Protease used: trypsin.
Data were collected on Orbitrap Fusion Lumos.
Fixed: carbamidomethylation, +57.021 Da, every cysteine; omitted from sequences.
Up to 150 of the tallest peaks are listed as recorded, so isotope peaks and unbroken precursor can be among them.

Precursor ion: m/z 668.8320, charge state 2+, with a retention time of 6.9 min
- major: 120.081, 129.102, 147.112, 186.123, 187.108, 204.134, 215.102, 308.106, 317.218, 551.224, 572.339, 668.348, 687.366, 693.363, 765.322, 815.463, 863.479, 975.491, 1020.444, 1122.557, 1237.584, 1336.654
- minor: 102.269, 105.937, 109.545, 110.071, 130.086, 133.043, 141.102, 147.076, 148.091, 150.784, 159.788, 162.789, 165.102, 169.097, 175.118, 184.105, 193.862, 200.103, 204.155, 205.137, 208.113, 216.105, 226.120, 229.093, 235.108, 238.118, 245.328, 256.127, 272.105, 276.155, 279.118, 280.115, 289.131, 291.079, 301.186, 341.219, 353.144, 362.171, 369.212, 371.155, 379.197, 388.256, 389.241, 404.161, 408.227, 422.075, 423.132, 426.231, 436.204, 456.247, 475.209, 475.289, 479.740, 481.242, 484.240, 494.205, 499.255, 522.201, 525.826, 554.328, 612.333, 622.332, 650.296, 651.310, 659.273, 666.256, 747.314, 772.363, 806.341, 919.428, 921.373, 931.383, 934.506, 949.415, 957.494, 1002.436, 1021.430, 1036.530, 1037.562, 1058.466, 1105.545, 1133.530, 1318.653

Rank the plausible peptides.
VDFCKDPSAIGK - confident, 99%

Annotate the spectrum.
y6 = 572.339; prec = 1336.654; y2 = 204.134; y10 = 1122.557; y9 = 975.491; y8 = 815.463; b6 = 765.322; immonium F = 120.081; y11 = 1237.584; y7 = 687.366; y1-H2O = 129.102; b2 = 215.102; y3 = 317.218; b9 = 1020.444; y1 = 147.112; internal-DFCK = 551.224; internal-FC = 308.106; y2-H2O = 186.123; a2 = 187.108; internal-CK = 289.131; b10 = 1133.530; y1-NH3 = 130.086; b3 = 362.171; internal-PSA = 256.127; internal-PSAI = 369.212; y4 = 388.256; immonium C(cam) = 133.043; b6-H2O = 747.314; internal-CKD = 404.161; internal-DPSA = 371.155; b5 = 650.296; internal-DFC = 423.132; y5 = 475.289; b4 = 522.201; y6-H2O = 554.328; b9-H2O = 1002.436; y2+i = 205.137; y10-NH3 = 1105.545; internal-PSA-H2O = 238.118; b8 = 949.415; a4 = 494.205; internal-PSAIG = 426.231; b2+i = 216.105; b8²⁺ = 475.209; y9-NH3²⁺ = 479.740

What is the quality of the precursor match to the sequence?
With a calculated m/z of 668.8319, the error comes to +0.1 ppm.

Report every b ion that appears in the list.
b2, b3, b4, b5, b6, b8, b9 and b10.

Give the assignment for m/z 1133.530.
m/z 1133.530 = b10; the first 10 residues (VDFCKDPSAI), charge 1+.